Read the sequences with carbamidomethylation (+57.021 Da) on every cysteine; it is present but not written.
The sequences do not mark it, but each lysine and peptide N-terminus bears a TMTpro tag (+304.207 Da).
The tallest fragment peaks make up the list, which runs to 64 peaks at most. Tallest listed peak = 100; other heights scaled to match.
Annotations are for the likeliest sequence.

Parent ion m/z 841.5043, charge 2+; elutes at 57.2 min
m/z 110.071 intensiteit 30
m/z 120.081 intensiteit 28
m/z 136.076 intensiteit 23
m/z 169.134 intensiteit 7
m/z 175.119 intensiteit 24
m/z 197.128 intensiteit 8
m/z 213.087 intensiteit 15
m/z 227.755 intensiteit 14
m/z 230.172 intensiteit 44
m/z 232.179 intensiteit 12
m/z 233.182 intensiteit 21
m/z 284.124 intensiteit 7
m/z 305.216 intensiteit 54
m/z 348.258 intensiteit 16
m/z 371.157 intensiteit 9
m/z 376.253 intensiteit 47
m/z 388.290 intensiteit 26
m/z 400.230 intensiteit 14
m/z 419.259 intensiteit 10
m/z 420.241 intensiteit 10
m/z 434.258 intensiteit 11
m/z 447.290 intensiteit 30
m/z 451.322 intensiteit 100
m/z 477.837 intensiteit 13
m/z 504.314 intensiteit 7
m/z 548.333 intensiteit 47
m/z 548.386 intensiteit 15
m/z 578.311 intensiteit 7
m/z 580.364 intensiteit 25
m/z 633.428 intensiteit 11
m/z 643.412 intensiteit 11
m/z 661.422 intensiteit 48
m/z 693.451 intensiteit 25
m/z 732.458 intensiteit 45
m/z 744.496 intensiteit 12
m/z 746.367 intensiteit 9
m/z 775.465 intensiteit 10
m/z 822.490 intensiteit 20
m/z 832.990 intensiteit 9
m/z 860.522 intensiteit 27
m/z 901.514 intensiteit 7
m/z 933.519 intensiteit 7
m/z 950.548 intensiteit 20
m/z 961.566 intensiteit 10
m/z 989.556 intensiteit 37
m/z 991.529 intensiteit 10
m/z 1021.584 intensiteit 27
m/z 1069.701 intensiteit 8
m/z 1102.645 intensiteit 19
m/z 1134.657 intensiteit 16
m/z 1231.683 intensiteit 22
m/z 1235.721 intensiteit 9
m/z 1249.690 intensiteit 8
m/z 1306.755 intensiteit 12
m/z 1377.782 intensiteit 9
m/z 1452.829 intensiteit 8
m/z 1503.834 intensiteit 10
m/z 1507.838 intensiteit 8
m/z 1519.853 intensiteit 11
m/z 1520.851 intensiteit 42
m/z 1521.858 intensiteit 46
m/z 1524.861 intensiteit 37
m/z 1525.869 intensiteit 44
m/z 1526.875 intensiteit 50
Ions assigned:
451.322	y(1) +K
580.364	y(2) +E
693.451	y(3) +L
822.490	y(4) +E
950.548	y(5) +Q
1021.584	y(6) +A
1134.657	y(7) +L
1235.721	y(8) +T
1306.755	y(9) +A
376.253	b(1) +A
447.290	b(2) +A
548.333	b(3) +T
661.422	b(4) +L
732.458	b(5) +A
860.522	b(6) +Q
989.556	b(7) +E
1102.645	b(8) +L
1231.683	b(9) +E
933.519	y(5)-17
643.412	b(4)-18
348.258	a(1)
633.428	a(4)
961.566	a(7)
832.990	precursor-17^2
305.216	tag ion
Peptide call: AATLAQELEK (prob. 99%)
Chemical formula: C62[13C]14H130N14[15N]4O23; Calculated monoisotopic mass: 1680.9907 Da; Share of listed intensity explained: 50%; Cleavages seen: 9 of 9; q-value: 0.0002; Source protein: Structural maintenance of chromosomes protein 1A (SMC1A, Q14683)

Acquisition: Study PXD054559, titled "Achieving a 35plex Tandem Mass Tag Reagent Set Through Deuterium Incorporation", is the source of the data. Source species: Homo sapiens. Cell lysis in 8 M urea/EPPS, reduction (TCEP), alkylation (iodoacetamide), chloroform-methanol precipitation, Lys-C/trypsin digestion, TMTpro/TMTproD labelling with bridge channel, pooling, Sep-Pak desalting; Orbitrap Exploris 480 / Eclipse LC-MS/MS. Experimental condition: material: cells. Proteins were proteolysed with trypsin. Fragmentation used: HCD.